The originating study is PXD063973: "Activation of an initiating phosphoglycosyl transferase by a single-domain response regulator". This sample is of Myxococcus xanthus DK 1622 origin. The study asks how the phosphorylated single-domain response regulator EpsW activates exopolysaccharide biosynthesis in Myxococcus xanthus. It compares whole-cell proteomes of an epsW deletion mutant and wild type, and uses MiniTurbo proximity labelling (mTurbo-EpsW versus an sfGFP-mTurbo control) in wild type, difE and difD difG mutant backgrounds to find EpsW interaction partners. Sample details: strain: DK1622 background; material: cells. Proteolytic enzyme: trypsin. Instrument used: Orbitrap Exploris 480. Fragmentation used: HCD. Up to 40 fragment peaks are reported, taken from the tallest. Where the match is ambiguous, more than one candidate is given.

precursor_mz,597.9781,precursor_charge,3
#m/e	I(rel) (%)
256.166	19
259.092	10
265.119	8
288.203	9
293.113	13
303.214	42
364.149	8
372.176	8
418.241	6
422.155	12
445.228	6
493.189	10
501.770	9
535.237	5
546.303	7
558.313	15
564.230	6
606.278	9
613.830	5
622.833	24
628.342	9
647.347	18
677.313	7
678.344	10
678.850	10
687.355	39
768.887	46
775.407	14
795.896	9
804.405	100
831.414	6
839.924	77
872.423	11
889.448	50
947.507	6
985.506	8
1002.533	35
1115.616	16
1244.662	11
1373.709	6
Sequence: IAAYEELLNQTQDKR
ID confidence: very strong, 99%
Molecular formula: C77H126N22O27
Mass error: -2.1 ppm
From protein: Energy-dependent translational throttle protein EttA (mac1, Q1DEU5)
Location: 293-307
Stretches of unproven order: K14-R15
Assigned peaks: b3 = 256.17, int(EE) = 259.09, int(YE-CO) = 265.12, int(YE) = 293.11, y2 = 303.21, int(AYE) = 364.15, int(EEL) = 372.18, y3 = 418.24, int(YEE) = 422.16, y7^2+ = 445.23, y8^2+ = 501.77, int(YEEL) = 535.24, y4 = 546.30, y9^2+ = 558.31, y10-H2O^2+ = 613.83, y10^2+ = 622.83, y5 = 647.35, b6 = 677.31, y11-H2O^2+ = 678.34, y11-H2O^2+ iso1 = 678.85, y11^2+ = 687.36, y12^2+ = 768.89, y6 = 775.41, y13-NH3^2+ = 795.90, y13^2+ = 804.41, y14-NH3^2+ = 831.41, y14^2+ = 839.92, y7-NH3 = 872.42, y7 = 889.45, y8-NH3 = 985.51, y8 = 1002.53, y9 = 1115.62, y10 = 1244.66, y11 = 1373.71